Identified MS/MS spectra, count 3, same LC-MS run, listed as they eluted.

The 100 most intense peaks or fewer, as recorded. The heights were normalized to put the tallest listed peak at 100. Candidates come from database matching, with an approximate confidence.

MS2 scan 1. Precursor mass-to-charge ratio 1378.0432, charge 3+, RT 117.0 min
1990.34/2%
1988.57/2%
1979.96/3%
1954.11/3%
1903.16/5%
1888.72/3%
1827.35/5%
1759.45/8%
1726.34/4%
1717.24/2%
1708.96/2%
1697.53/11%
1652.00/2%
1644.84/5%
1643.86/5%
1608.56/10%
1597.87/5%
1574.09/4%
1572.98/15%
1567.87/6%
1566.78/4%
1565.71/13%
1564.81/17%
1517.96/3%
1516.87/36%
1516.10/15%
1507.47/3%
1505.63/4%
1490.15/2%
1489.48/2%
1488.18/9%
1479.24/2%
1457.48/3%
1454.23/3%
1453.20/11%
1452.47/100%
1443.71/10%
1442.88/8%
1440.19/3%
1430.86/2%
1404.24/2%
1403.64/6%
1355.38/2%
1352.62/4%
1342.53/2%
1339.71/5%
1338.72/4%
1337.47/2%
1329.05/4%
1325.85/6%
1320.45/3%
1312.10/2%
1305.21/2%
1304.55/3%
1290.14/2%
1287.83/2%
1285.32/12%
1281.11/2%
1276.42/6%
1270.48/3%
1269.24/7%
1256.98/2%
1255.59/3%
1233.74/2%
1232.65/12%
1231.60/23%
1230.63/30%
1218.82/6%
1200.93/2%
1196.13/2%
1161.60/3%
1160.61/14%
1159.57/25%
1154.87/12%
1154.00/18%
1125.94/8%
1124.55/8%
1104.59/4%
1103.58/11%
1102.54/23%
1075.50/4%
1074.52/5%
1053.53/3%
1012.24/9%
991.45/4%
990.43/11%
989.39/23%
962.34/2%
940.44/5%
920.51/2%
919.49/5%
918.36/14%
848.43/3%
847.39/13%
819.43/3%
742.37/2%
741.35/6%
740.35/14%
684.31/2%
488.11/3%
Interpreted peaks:
- 740.35: y8
- 940.44: y10 +AE
- 1053.53: y11 +L
- 1124.55: y12 +A
- 1255.59: y13 +M
- 1564.81: y16 +PVL
- 1012.24: y18++ +TK(+229.16)
- 1154.00: y21++ +GPE
- 1516.10: y29++
- 488.11: b2 +(+229.16)-EE
- 847.39: b5 +ETE
- 918.36: b6 +A
- 989.39: b7 +A
- 1102.54: b8 +I
- 1159.57: b9 +G
- 1230.63: b10 +A
- 819.43: a5
- 1074.52: a8
- 741.35: y8 isotope
- 848.43: b5 isotope
- 919.49: b6 isotope
- 990.43: b7 isotope
- 1103.58: b8 isotope
- 1160.61: b9 isotope
- 1231.60: b10 isotope
- 1565.71: y16 isotope
Best candidate: (+229.16)-EEETEAAIGAPPTATEGPETK(+229.16)PVLMALAEGPGAEGPR
ID confidence: 99%
Calculated monoisotopic mass: 4131.1088 Da | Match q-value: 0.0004

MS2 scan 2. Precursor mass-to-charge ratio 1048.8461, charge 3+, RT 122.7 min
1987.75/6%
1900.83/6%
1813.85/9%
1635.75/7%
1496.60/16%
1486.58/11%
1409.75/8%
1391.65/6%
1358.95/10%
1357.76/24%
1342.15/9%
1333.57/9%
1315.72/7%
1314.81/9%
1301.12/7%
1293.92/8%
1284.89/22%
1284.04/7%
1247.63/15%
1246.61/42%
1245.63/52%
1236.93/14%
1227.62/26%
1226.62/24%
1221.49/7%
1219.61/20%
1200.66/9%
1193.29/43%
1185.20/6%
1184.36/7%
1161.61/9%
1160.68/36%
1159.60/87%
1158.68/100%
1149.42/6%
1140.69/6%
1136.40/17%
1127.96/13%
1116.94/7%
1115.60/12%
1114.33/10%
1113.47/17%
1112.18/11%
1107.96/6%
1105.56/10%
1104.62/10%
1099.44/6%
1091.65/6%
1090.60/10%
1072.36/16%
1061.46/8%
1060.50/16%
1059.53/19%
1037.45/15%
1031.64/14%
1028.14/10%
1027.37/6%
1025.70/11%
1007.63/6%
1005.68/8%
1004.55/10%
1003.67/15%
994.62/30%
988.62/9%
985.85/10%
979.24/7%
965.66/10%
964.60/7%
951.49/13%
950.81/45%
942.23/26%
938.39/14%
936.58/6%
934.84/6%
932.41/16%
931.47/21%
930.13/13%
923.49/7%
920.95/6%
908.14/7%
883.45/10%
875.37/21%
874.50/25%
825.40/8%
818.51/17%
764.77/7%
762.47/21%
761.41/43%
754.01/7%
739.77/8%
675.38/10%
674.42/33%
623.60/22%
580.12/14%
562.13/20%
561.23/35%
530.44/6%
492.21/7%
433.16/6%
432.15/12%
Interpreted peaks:
- 432.15: y3 +EQR
- 561.23: y4 +E
- 674.42: y5 +L
- 761.41: y6 +S
- 874.50: y7 +L
- 1003.67: y8 +E
- 1104.62: y9 +T
- 1219.61: y10 +D
- 950.81: y16++
- 818.51: b5
- 931.47: b6 +L
- 1059.53: b7 +Q
- 1158.68: b8 +V
- 1245.63: b9 +S
- 825.40: b13++
- 1136.40: b18++
- 1140.69: b8-H2O
- 675.38: y5 isotope
- 762.47: y6 isotope
- 1004.55: y8 isotope
- 1159.60: b8 isotope
- 1246.61: b9 isotope
Best candidate: (+229.16)-LEDC(+57.02)ALQVSPSGYYLDTELSLEEQR
ID confidence: 99%
Calculated monoisotopic mass: 3143.5172 Da | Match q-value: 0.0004

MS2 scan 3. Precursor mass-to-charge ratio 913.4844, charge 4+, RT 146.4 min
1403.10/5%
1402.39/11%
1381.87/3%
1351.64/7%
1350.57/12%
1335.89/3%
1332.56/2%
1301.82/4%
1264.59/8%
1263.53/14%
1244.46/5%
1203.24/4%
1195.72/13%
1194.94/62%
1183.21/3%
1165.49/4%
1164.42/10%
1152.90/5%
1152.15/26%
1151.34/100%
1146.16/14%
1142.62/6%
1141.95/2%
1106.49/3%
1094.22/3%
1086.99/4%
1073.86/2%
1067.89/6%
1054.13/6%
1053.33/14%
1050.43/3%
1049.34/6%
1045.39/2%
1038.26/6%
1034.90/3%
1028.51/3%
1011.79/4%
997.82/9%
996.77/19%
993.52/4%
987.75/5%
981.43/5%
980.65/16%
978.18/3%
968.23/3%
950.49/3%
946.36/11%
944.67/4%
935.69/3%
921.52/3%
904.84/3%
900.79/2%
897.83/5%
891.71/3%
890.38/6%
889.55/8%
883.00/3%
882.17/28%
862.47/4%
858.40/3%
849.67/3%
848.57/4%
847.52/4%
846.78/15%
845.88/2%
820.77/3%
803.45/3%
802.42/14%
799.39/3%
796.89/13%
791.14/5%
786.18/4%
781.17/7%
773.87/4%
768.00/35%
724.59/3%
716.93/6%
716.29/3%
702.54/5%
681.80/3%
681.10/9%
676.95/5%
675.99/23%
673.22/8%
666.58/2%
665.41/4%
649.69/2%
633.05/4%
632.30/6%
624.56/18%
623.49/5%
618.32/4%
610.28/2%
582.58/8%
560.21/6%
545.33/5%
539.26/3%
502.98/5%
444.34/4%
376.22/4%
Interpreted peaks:
- 376.22: y1 +K(+229.16)
- 539.26: y2 +Y
- 624.56: y8++
- 681.10: y9++ +L
- 882.17: y13++
- 946.36: y14++ +Q
- 996.77: y15++ +T
- 1053.33: y16++ +L
- 1151.34: y18++ +PV
- 768.00: y18+++
- 1194.94: y19++ +S
- 796.89: y19+++
- 545.33: b3 +(+229.16)-TLT
- 673.22: b4 +Q
- 802.42: b5 +E
- 889.55: b6 +S
- 1164.42: b8 +C(+57.02)D
- 1263.53: b9 +V
- 1350.57: b10 +S
- 675.99: b10++
- 980.65: b16++
- 1146.16: b19++ +MEA
- 1402.39: b23++
- 1332.56: b10-H2O
- 803.45: b5 isotope
- 1165.49: b8 isotope
- 1264.59: b9 isotope
- 1351.64: b10 isotope
Best candidate: (+229.16)-TLTQESC(+57.02)DVSPVLTQAMEALQDRPVLYK(+229.16)
ID confidence: 99%
Calculated monoisotopic mass: 3649.9101 Da | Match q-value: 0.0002

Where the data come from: Species of origin: Homo sapiens. Sample details: fraction: 17. Proteins were proteolysed with trypsin. Which instrument and fragmentation? Orbitrap Fusion Lumos and CID. The fragment scans are low resolution (about ±0.5 m/z).